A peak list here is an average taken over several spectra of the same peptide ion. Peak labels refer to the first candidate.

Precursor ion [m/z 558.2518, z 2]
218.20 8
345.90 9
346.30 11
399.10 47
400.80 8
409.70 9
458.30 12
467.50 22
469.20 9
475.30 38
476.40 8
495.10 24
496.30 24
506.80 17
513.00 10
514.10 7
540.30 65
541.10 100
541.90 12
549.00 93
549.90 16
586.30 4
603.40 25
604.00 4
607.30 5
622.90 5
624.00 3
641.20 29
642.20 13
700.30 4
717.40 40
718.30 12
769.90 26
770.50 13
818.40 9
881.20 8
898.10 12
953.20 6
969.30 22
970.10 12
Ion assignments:
| m/z | ion |
|---|---|
| 218.20 | y2 |
| 346.30 | y3 |
| 475.30 | y4 |
| 603.40 | y5 |
| 717.40 | y6 |
| 818.40 | y7 |
| 409.70 | y7++ |
| 467.50 | y8++ |
| 399.10 | b4 |
| 513.00 | b5 |
| 641.20 | b6 |
| 898.10 | b8 |
| 969.30 | b9 |
| 586.30 | y5-NH3 |
| 700.30 | y6-NH3 |
| 495.10 | b5-H2O |
| 881.20 | b8-NH3 |
| 458.30 | y8-H2O++ or y4-NH3 |
| 549.00 | precursor-H2O++ |
| 476.40 | y4 iso1 |
| 642.20 | b6 iso1 |
| 718.30 | y6 iso1 |
Best match: Q(-17.03)ADTNQEQAK
Match confidence: 0.99
Matched intensity: 57% | Source protein: Sec-independent protein translocase protein TatA (tatA, P69428) | Protein's organism: Escherichia coli

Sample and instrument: The specimen is from Escherichia coli. Precursors were fragmented using CID. Fragment masses are of low resolution, good to about 0.5 m/z.